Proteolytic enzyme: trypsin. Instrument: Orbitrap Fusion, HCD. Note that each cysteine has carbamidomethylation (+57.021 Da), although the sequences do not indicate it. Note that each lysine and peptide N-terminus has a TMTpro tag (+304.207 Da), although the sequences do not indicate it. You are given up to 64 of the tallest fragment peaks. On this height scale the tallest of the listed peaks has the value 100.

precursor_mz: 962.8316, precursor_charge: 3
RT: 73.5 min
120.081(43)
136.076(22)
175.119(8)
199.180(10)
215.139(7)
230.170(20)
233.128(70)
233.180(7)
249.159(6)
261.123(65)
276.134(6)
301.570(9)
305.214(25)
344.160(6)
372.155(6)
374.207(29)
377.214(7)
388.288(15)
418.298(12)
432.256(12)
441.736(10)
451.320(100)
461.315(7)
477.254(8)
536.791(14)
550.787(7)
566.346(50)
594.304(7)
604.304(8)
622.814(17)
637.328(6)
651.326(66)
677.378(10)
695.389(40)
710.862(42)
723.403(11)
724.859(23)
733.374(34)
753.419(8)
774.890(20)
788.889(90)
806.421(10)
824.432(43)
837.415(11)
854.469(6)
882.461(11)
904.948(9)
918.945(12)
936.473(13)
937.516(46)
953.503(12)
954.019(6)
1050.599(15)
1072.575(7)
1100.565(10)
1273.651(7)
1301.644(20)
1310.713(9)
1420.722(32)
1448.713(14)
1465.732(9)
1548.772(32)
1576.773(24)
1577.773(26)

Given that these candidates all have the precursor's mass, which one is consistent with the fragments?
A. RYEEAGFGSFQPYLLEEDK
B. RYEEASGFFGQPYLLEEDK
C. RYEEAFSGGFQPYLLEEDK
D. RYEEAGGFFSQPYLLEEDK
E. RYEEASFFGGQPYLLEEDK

Selected: C, RYEEAFSGGFQPYLLEEDK.

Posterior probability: 99%
Matched peaks:
imm(F): 120.081
imm(Y): 136.076
int(PY-CO): 233.128
int(PY): 261.123
int(FQ): 276.134
intact tag: 305.214
int(PYL): 374.207
b_3^2+: 377.214
b_4^2+: 441.736
y_1: 451.320
b_1: 461.315
b_5^2+: 477.254
b_6^2+: 550.787
y_2: 566.346
b_7^2+: 594.304
b_8^2+: 622.814
b_9^2+: 651.326
y_3-H2O: 677.378
y_3: 695.389
b_10^2+: 724.859
b_3: 753.419
b_11^2+: 788.889
y_4-H2O: 806.421
y_4: 824.432
b_12^2+: 837.415
a_4: 854.469
b_4: 882.461
b_13^2+: 918.945
b_5-NH3: 936.473
y_5: 937.516
b_5: 953.503
y_6: 1050.599
a_6: 1072.575
b_6: 1100.565
a_9: 1273.651
b_9: 1301.644
y_8: 1310.713
a_10: 1420.722
b_10: 1448.713
a_11: 1548.772
b_11: 1576.773
b_11 isotope: 1577.773